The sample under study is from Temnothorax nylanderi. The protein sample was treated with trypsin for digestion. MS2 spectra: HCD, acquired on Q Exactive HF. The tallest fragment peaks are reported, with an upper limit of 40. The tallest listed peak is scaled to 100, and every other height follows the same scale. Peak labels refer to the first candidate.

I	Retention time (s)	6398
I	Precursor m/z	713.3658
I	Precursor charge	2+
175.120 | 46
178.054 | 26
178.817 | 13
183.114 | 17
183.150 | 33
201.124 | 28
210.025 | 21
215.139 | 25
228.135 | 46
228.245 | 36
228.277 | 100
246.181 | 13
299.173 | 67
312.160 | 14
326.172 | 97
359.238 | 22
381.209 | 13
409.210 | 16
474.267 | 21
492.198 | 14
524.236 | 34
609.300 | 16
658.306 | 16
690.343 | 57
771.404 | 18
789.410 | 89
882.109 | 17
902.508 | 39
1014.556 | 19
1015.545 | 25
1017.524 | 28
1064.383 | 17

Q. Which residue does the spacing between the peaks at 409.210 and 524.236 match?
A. The gap comes to 115.026. The residue that fits is aspartate (D), residue mass 115.027.

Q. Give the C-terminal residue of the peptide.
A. It is arginine (R).

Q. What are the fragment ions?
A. {"175.120": "y1", "326.172": "PID internal", "359.238": "y3", "409.210": "b4", "474.267": "y4", "524.236": "b5", "690.343": "y6", "771.404": "y7-H2O", "789.410": "y7", "1017.524": "y9"}

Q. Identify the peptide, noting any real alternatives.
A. [Gln->pyro-Glu]-QSPIDIVTDDAIR
Certainty: 99%

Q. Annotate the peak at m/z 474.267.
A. The signal at m/z 474.267 corresponds to y4, namely the last 4 residues (DAIR), charge 1+.